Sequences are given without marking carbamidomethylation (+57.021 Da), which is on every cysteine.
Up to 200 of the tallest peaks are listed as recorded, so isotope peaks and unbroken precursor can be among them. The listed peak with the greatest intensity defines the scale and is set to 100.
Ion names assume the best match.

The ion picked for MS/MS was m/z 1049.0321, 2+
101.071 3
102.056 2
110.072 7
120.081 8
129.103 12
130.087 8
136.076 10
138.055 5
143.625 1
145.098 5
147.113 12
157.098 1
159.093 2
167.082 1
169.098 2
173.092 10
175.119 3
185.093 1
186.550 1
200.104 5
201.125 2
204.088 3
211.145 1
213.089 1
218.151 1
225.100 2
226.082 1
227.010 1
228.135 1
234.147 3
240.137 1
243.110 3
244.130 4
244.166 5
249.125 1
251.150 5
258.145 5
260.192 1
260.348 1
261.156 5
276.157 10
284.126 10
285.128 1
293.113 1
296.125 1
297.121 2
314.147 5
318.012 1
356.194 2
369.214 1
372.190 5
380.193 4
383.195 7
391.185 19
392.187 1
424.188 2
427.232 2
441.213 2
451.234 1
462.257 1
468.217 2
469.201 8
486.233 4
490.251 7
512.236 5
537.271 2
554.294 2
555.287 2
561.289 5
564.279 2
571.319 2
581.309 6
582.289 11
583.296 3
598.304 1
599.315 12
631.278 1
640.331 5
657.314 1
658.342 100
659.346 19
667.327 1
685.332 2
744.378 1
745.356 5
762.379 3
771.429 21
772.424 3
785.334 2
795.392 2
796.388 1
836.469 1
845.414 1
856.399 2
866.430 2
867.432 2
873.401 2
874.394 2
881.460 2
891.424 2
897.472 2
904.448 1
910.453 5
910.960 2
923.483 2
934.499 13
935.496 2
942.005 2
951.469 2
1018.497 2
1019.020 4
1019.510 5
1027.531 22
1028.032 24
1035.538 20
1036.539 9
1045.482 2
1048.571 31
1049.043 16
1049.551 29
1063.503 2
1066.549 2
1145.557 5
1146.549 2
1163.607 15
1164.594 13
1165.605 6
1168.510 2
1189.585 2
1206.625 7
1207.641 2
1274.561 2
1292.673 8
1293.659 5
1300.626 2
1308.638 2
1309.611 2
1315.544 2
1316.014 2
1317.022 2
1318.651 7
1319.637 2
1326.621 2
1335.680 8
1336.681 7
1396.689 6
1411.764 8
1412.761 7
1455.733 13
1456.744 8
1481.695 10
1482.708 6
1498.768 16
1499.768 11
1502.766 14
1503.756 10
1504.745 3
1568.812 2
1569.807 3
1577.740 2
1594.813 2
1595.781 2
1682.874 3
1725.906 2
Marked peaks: 147.11 y1, 276.16 y2, 391.19 y3, 490.25 y4, 561.29 y5, 658.34 y6, 771.43 y7, 934.50 y8, 1035.54 y9, 1206.63 y10, 1335.68 y11, 1498.77 y12, 173.09 b2, 244.13 b3, 372.19 b4, 486.23 b5, 599.32 b6, 762.38 b7, 891.42 b8, 582.29 b10++, 1326.62 b11, 129.10 y1-H2O, 130.09 y1-NH3, 258.15 y2-H2O, 640.33 y6-H2O, 1018.50 y9-NH3, 1318.65 y11-NH3, 1594.81 y13-NH3, 468.22 b5-H2O, 469.20 b5-NH3, 581.31 b6-H2O, 744.38 b7-H2O, 745.36 b7-NH3, 873.40 b8-H2O, 874.39 b8-NH3, 1045.48 b9-NH3, 1145.56 b10-H2O, 1308.64 b11-H2O, 1309.61 b11-NH3, 795.39 b14-H2O++, 145.10 a2, 571.32 a6, 169.10 int(PA), 200.10 int(AQ), 211.15 int(LP), 228.14 int(NL), 243.11 int(QN), 293.11 int(YE), 314.15 int(AQN), 356.19 int(QNL), 383.20 int(PAVD), 427.23 int(AQNL), 512.24 int(PAVDE), 101.07 immonium Q, 102.06 immonium E, 136.08 immonium Y, 392.19 y3 13C, 659.35 y6 13C, 935.50 y8 13C, 1036.54 y9 13C, 1336.68 y11 13C, 1499.77 y12 13C
First choice: TAAQNLYEK(+43.01)TYLPAVDEK (firm)
Modifications: carbamylation on K9; Chemical formula: C93H145N23O32; Calculated mass: 2096.0426 Da; Backbone bonds with an ion: 16 of 17; Source protein: Apolipoprotein C-II (APOC2, P02655); Order taken from the database: T1-A2

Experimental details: The sample derives from Homo sapiens. Enzyme: trypsin. Fragmentation mode: HCD.